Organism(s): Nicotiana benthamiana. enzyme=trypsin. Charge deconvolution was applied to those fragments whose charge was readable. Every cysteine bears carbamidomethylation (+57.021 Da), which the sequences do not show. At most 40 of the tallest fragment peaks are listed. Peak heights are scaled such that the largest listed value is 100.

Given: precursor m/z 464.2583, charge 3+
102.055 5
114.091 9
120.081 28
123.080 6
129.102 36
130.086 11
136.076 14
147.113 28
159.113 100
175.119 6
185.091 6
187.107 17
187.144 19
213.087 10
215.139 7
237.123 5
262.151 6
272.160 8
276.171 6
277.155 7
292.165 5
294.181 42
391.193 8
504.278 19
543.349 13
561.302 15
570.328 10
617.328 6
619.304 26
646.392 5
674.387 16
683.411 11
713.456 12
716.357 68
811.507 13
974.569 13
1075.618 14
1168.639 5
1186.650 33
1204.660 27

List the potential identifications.
* SVETYKIYIFK, probability 99%

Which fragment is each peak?
159.113 = a2, 294.181 = y2, 129.102 = y1-H2O, 1186.650 = y9-H2O, 120.081 = imm F, 147.113 = y1, 1204.660 = y9, 187.107 = b2, 136.076 = imm Y, 1075.618 = y8, 974.569 = y7, 811.507 = y6, 683.411 = y5, 130.086 = y1-NH3, 570.328 = y4, 277.155 = y2-NH3, 276.171 = y2-H2O, 102.055 = imm E, 292.165 = int. YK

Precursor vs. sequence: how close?
That is an error of -1.0 ppm, since the calculated m/z is 464.2587.

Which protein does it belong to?
Histone H2B (LOC104245889, A0A1U7Y9V8, Nicotiana sylvestris), residues 57 to 67 (other genes whose proteins hold it: 16).

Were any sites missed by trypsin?
It contains 1, located after K6.

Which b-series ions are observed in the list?
b2.